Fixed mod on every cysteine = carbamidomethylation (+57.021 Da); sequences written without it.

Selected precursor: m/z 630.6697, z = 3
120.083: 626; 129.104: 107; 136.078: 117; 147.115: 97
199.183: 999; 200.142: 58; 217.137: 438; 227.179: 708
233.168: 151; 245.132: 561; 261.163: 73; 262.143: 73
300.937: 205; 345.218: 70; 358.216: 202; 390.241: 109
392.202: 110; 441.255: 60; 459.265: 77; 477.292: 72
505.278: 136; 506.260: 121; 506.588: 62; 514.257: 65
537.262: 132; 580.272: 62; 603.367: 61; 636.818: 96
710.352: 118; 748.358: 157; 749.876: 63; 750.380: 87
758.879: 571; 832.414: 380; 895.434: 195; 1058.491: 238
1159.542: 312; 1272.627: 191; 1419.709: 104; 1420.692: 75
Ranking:
1. ILFPFLTYFNEDKDK (prob. 99%)
Elemental formula: C92H132N18O25 | Monoisotopic mass: 1888.9611 Da | Precursor mass error: +13.8 ppm | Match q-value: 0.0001 | Organism: Carnobacterium divergens | Observed mass: 1888.987 Da | Order not shown by the fragments: N10-D12
Assigned peaks:
y(1)	147.115
y(2)	262.143
y(3)	390.241
y(6)	748.358
y(7)	895.434
y(8)	1058.491
y(9)	1159.542
y(9)++	580.272
y(10)	1272.627
y(10)++	636.818
y(11)	1419.709
y(11)++	710.352
y(12)++	758.879
y(13)++	832.414
b(2)	227.179
y(1)-H2O	129.104
y(12)-H2O++	749.876
a(2)	199.183
int FP-CO	217.137
int LF-CO	233.168
int FP	245.132
int LF	261.163
int LFP	358.216
int FPF	392.202
int PFLT	459.265
immonium F	120.083
immonium Y	136.078
y(12)-H2O++ iso1	750.380

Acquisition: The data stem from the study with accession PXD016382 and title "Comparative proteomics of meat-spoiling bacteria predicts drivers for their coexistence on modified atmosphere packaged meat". Sample details: material: bacterial cells; medium: meat simulation medium; time: exponential growth phase. Proteins were cut into peptides with trypsin. How were the spectra acquired? On Q Exactive HF-X, using HCD.